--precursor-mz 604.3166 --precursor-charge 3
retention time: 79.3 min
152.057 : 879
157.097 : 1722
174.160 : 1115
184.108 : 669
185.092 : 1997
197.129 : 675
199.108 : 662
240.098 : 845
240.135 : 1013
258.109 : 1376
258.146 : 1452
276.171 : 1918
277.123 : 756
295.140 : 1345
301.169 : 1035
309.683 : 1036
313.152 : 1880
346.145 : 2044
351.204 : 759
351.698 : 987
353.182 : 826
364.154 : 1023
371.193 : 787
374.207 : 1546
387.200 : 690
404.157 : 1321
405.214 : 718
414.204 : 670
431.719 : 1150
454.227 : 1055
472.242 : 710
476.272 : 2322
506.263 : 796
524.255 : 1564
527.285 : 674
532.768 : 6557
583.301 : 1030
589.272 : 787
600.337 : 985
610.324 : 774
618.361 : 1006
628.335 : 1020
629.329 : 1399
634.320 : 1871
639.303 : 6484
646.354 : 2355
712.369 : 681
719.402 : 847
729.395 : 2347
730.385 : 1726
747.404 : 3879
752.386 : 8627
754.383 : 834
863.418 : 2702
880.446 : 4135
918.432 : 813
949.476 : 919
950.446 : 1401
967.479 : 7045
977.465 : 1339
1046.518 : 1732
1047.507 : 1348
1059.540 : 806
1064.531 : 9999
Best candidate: FKEQLTPSQIM(diox)SLEK (strong)
Mods: dioxidation on M11
Chemical formula: C79H131N19O27S
Precursor error: +5.4 ppm
Intensity explained: 80%
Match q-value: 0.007
Protein: Transcription factor A, mitochondrial (TFAM, Q00059)
Residues: 117-131
Neutral mass: 1809.928 Da
Order taken from the database: F1-K2, Q4-L5, S12-K15
Ions assigned:
476.272  y4
639.303  y5
752.386  y6
880.446  y7
967.479  y8
1064.531  y9
532.768  y9(2+)
276.171  b2
405.214  b3
646.354  b5
747.404  b6
374.207  b6(2+)
1059.540  b9
258.146  y2-H2O
863.418  y7-NH3
431.719  y7-H2O(2+)
949.476  y8-H2O
950.446  y8-NH3
1046.518  y9-H2O
1047.507  y9-NH3
524.255  y9-NH3(2+)
387.200  b3-H2O
629.329  b5-NH3
729.395  b6-H2O
730.385  b6-NH3
618.361  a5
157.097  int. PS-CO
185.092  int. PS
199.108  int. TP
240.098  int. EQ-H2O
258.109  int. EQ
277.123  int. IM(diox)
295.140  int. PSQ-H2O
313.152  int. PSQ
346.145  int. IM(diox)S-H2O
353.182  int. EQL-H2O
364.154  int. IM(diox)S
371.193  int. EQL
472.242  int. EQLT

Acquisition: The sample was taken from Homo sapiens. The peptides come from proteins digested with trypsin. Mass spectrometer: Orbitrap Exploris 480. Fragmentation method: HCD.